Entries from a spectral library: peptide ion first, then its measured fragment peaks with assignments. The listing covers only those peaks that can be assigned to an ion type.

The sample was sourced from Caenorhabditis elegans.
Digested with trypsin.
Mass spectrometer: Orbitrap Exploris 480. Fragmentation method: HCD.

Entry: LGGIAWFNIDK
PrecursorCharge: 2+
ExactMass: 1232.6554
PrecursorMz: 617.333
m_z: [120.080,129.102,130.086,143.117,147.112,159.091,171.112,200.139,228.133,258.122,262.140,299.170,313.222,341.216,375.222,448.193,489.265,519.231,636.329,822.408,893.447,1063.556,1120.570]
intensity: [9,22,8,45,15,9,46,27,75,9,17,33,60,10,12,15,23,11,40,57,100,29,50]
ann: ["F immonium","y1-H2O","y1-NH3","a2","y1","W immonium","b2","a3","b3","AW internal","y2","GGIA internal","a4","b4","y3","WFN internal","y4","AWFN internal","y5","y6","y7","y9","y10"]
Probability correct: 0.99

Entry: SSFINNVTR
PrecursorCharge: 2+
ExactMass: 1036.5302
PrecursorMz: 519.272
m_z: [120.080,147.075,173.127,175.070,175.118,201.122,207.112,228.134,233.163,235.107,261.159,276.164,304.127,322.140,375.234,489.279,586.290,603.317,716.402,863.470]
intensity: [100,15,6,16,17,4,6,7,29,4,8,10,31,10,5,15,5,97,59,28]
ann: ["F immonium","a2","VT-CO internal","b2","y1","VT internal","SF-CO internal","IN internal","FI-CO internal","SF internal","FI internal","y2","b3-H2O","b3","y3","y4","y5-NH3","y5","y6","y7"]
Probability correct: 0.99

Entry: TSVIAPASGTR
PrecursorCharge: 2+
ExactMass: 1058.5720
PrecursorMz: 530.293
m_z: [157.132,159.112,161.091,171.076,175.118,185.128,185.164,187.107,189.086,213.158,270.143,284.195,288.154,294.657,300.190,330.175,373.243,383.228,401.238,420.218,436.249,444.279,454.263,472.278,491.253,571.280,588.306,659.343,772.426,871.492]
intensity: [2,3,10,10,4,4,8,3,20,8,47,3,24,15,2,4,4,2,6,3,2,2,3,2,3,4,100,71,59,13]
ann: ["IA-CO internal","SV-CO internal","a2","b2-H2O","y1","IA internal","VI-CO internal","SV internal","b2","VI internal","b3-H2O","VIA internal","b3","y6(2+)","SVI internal","y7(2+)","a4","b4-H2O","b4","y4","y9(2+)","a5","b5-H2O","b5","y5","y6-NH3","y6","y7","y8","y9"]
Probability correct: 0.99

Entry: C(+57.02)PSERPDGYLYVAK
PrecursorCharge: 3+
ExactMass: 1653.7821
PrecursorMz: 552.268
m_z: [129.102,130.086,133.043,136.075,147.112,200.139,201.123,218.150,317.216,498.923,546.263,546.600,579.252,588.263,593.363,660.781,699.354,747.881,1175.520,1338.586]
intensity: [47,30,71,100,51,14,12,49,14,30,26,34,16,23,12,17,62,60,14,14]
ann: ["y1-H2O","y1-NH3","a1","Y immonium","y1","y2-H2O","y2-NH3","y2","y3","y13(3+)","precursor-H2O(3+)","precursor-NH3(3+)","b10-H2O(2+)","b10(2+)","y5","b11-H2O(2+)","y12(2+)","y13(2+)","b10","b11"]
Probability correct: 0.99

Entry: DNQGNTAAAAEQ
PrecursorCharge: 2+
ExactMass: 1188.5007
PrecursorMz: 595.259
m_z: [130.049,143.081,147.076,201.086,214.117,230.076,258.107,272.124,276.117,329.144,343.159,347.154,358.135,418.191,489.230,630.247,683.276,701.284,754.307,755.291,772.318,826.324,843.355,897.370]
intensity: [46,5,100,8,3,7,40,3,14,3,4,7,3,5,3,4,4,4,4,12,6,10,5,4]
ann: ["y1-NH3","AA internal","y1","AE internal","AAA internal","b2","y2-H2O","AAE internal","y2","y3-H2O","AAAE internal","y3","b3","y4","y5","b6","b7-H2O","b7","b8-H2O","b8-NH3","b8","b9-NH3","b9","b10-NH3"]
Probability correct: 0.99